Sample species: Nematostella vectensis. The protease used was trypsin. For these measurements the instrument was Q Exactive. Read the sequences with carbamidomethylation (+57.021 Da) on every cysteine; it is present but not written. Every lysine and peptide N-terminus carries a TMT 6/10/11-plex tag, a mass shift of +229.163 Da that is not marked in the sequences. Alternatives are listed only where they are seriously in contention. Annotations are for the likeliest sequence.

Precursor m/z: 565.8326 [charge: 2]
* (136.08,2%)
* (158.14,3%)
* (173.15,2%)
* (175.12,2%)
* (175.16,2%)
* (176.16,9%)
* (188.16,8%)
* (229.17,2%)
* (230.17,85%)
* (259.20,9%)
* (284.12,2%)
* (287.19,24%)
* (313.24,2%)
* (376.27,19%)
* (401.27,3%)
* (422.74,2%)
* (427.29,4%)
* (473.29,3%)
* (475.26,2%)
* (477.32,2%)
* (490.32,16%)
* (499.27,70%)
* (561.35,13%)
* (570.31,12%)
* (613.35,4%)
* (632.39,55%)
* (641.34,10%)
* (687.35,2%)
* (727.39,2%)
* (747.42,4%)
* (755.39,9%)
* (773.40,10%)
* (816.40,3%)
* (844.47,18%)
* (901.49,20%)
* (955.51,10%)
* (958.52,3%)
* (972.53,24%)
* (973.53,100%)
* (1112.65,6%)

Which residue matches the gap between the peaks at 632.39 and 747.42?
Delta = 115.03; match: aspartate (D) (residue mass 115.03).

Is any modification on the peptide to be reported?
No modifications to list.

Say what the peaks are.
intact tag	230.17
b_3	499.27
y_4	632.39
b_1	287.19
y_1	376.27
y_6	844.47
y_2	490.32
y_3	561.35
b_4	570.31
b_5	641.34
b_6	755.39
a_1	259.20
a_5	613.35
y_5	747.42
y_2-NH3	473.29
y_6^2	422.74
int PDA	284.12
a_6	727.39

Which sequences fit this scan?
GPDAANK, 0.99